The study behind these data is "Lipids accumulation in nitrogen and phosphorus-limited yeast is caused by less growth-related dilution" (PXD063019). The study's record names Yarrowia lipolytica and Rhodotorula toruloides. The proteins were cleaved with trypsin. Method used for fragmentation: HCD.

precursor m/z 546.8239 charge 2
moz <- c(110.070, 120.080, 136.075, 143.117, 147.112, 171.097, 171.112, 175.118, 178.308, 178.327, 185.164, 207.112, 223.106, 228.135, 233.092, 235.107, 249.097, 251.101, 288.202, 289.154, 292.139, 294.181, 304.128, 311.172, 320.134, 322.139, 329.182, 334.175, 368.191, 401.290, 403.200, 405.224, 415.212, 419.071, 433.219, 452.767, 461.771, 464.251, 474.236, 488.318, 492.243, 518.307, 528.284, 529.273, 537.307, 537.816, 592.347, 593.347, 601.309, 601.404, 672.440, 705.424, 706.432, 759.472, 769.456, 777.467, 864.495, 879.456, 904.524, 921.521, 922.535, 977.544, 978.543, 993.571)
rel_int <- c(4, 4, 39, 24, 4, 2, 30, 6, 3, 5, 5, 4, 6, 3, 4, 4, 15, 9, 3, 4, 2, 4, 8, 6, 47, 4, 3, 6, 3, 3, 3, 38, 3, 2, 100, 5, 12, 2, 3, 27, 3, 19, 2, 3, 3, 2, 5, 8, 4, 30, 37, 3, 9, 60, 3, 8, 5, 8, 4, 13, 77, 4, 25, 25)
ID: VAYSAISILR
Confidence: probable
Competing matches: VAYSALSILR [outside chance]
The sequence fits with Ile and with Leu.
Mods: none | Calculated monoisotopic mass: 1091.6339 Da | Intensity explained: 54% | Neutral mass: 1091.633 Da | Order not shown by the fragments: none
Fragment annotation, taking the likeliest candidate: y1 at 175.118; y2 at 288.202; y3 at 401.290; y4 at 488.318; y5 at 601.404; y6 at 672.440; y7 at 759.472; y8 at 922.535; y8^2+ at 461.771; y9 at 993.571; b2 at 171.112; b3 at 334.175; b5 at 492.243; y8-H2O at 904.524; y8-H2O^2+ at 452.767; b4-H2O at 403.200; b5-H2O at 474.236; a2 at 143.117; a5 at 464.251; parent-H2O^2+ at 537.816; int(AY-CO) at 207.112; int(YS-CO) at 223.106; int(YS-H2O) at 233.092; int(AY) at 235.107; int(YS) at 251.101; int(AYS-H2O) at 304.128; int(AYS) at 322.139; imm Y at 136.075
Probably mixed in: LGGSALAQVFK, 2+, precursor 545.82. Ions: y1 at 147.112; b3 at 228.135; y2 at 294.181; y5 at 592.347; y6 at 705.424; y10 at 977.544